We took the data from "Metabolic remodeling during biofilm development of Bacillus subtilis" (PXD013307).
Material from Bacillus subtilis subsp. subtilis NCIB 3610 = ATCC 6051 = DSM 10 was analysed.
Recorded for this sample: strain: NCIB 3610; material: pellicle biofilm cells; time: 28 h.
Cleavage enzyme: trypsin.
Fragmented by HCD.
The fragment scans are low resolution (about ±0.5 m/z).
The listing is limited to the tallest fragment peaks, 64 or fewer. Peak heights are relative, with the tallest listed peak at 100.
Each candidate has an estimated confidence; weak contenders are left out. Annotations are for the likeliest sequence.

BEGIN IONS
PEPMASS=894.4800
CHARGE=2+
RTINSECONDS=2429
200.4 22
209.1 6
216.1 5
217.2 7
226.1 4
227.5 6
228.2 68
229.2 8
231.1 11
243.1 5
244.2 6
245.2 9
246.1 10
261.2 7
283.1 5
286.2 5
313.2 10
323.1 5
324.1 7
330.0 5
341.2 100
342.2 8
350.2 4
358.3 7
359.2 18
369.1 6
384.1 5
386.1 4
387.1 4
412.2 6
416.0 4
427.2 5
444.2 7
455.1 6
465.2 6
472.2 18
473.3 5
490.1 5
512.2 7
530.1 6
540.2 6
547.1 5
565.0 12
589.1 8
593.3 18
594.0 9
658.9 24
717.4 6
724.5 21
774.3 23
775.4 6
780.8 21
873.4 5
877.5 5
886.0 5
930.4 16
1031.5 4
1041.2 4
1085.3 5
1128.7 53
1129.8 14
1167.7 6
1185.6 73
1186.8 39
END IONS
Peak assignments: 228.2 b2; 246.1 y2; 313.2 a3; 323.1 b3-H2O; 324.1 b3-NH3; 341.2 b3; 359.2 y3; 444.2 a4; 455.1 b4-NH3; 472.2 b4; 473.3 b4 M+1; 565.0 y11^2+; 589.1 y5; 593.3 y12^2+; 658.9 y13^2+; 717.4 y6; 724.5 y14^2+; 774.3 y7; 775.4 y7 M+1; 780.8 y15^2+; 873.4 y8; 930.4 y9; 1031.5 y10; 1128.7 y11; 1129.8 y11 M+1; 1167.7 y12-H2O; 1185.6 y12; 1186.8 y12 M+1
Call: NILMMGPTGVGKTEIAR
Assignment confidence: 99%
Chemical formula: C76H134N22O23S2
Monoisotopic mass: 1786.9434 Da
Precursor error: +1.2 ppm
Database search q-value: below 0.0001
Protein's organism: Bacillus subtilis
Observed mass: 1786.945 Da